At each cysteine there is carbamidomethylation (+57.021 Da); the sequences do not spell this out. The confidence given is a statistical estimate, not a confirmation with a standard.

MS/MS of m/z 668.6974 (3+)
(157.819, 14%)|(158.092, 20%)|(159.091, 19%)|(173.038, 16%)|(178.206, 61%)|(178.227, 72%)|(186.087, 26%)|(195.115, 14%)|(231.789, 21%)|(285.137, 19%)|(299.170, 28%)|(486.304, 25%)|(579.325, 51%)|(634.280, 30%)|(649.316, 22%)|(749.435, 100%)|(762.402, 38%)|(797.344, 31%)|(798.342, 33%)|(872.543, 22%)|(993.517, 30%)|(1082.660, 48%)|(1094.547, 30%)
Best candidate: NAIFQLEK[GG]AILSNEATK
Assignment confidence: 0.90
Chemical formula: C88H146N24O29
Calculated monoisotopic mass: 2003.0688 Da
Intensity explained: 17%
Bonds covered: 4 of 16
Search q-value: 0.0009
Protein's organism: Homo sapiens
Assignments:
- 158.092: a2
- 186.087: b2
- 299.170: b3
- 649.316: y6
- 762.402: y7
Apparently also in the isolation window: HFYWYLTNEGIQYLR (3+, m/z 668.33): b2 285.137, y4 579.325, b4 634.280, y6 749.435, b5 797.344

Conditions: This sample is of Homo sapiens origin. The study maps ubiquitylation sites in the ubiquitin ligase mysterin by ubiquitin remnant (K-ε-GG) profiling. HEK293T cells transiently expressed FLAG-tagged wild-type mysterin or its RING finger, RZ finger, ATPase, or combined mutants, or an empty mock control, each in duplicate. Proteins were proteolysed with trypsin. Measured on Orbitrap Fusion Lumos (HCD).